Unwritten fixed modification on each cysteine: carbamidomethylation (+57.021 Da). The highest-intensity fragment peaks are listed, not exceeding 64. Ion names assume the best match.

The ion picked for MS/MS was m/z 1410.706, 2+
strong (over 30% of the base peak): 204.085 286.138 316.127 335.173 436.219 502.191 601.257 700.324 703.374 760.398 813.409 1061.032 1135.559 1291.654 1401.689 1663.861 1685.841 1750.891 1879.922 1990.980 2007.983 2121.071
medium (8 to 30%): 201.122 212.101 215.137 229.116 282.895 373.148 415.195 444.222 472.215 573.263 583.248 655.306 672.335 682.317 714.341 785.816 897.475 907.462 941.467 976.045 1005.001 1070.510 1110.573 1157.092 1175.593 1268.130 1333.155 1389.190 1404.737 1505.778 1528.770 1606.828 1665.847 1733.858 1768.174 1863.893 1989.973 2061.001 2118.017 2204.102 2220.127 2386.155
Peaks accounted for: 201.12 = int. EV-28, 212.10 = int. GPG, 215.14 = int. TL, 229.12 = int. EV, 286.14 = b3, 316.13 = int. EW, 335.17 = y3, 373.15 = int. GEW, 415.20 = int. WEV, 436.22 = y4, 444.22 = a4, 472.22 = b4, 502.19 = int. GEWE, 573.26 = a5, 583.25 = b5-18, 601.26 = b5, 672.34 = a6, 682.32 = b6-18, 700.32 = b6, 703.37 = y7, 760.40 = y8, 813.41 = b7, 907.46 = y9, 941.47 = b8, 1061.03 = y20^2, 1070.51 = b9, 1110.57 = y21^2, 1135.56 = y11, 1268.13 = y23^2, 1291.65 = y12, 1401.69 = precursor-18^2, 1404.74 = y13, 1505.78 = y14, 1606.83 = y15, 1663.86 = y16, 1685.84 = b15, 1733.86 = y17-17, 1750.89 = y17, 1879.92 = y18, 1989.97 = y19-18, 1990.98 = y19-18+i, 2007.98 = y19, 2061.00 = b18, 2118.02 = b19, 2121.07 = y20, 2220.13 = y21
Interpretation: VGEWEVIQESGTTLRPMFGPGLTGMK - 99%
Elemental formula: C125H198N32O38S2
Bond coverage: 18 of 25
Organism: Sparus aurata
Residues the ladder does not order: V1-E3, P16-M17, P20-L22, G24-K26

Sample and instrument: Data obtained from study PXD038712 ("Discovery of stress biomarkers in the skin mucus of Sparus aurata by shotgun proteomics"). The sample material stems from Sparus aurata. Proteins were cut into peptides with trypsin. The instrument used was Q Exactive.